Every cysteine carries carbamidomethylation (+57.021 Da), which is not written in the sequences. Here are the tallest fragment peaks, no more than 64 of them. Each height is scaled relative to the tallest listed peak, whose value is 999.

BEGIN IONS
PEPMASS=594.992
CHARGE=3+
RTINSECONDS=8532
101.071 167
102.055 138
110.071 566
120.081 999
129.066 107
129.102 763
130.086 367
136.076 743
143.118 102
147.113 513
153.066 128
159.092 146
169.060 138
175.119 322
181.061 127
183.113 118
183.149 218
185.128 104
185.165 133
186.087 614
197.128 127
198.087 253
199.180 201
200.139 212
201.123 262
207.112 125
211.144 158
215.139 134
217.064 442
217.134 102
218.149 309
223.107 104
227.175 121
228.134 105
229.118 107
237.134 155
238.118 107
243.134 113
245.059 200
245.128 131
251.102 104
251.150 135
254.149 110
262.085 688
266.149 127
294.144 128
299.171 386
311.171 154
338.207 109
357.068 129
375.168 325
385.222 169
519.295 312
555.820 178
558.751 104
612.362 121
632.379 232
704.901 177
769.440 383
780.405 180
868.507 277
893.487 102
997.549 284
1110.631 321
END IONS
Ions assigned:
m/z 147.113: y1
m/z 218.149: y2
m/z 519.295: y5
m/z 632.379: y6
m/z 769.440: y7
m/z 385.222: y7 2+
m/z 868.507: y8
m/z 997.549: y9
m/z 1110.631: y10
m/z 555.820: y10 2+
m/z 612.362: y11 2+
m/z 704.901: y13 2+
m/z 262.085: b2
m/z 375.168: b3
m/z 129.102: y1-H2O
m/z 130.086: y1-NH3
m/z 200.139: y2-H2O
m/z 201.123: y2-NH3
m/z 198.087: b2-CH4SO
m/z 245.059: b2-NH3
m/z 311.171: b3-CH4SO
m/z 299.171: int. IGQ
m/z 101.071: Imm-Q
m/z 102.055: Imm-E
m/z 110.071: Imm-H
Peptide call: M[+15.9949]NIGQILEVHLGMIAK
Confidence: 0.99
Mods: oxidation on M1
Formula: C78H135N21O22S2
Theoretical neutral mass: 1781.9532 Da
Cleavages seen: 11 of 15
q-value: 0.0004

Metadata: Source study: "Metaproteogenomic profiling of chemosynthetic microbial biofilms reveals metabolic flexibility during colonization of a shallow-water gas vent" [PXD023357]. Recorded for this sample: organism: microbial mat metagenome (Epsilon- and Gammaproteobacteria); material: filamentous microbial biofilm; setting: shallow-water marine gas vent, about 3 m depth; extract: total protein, Laemmli buffer and urea, in-gel trypsin digest; method: label-free nanoLC-MS/MS, C18, Q Exactive HF, data-dependent acquisition. The sample was digested using trypsin.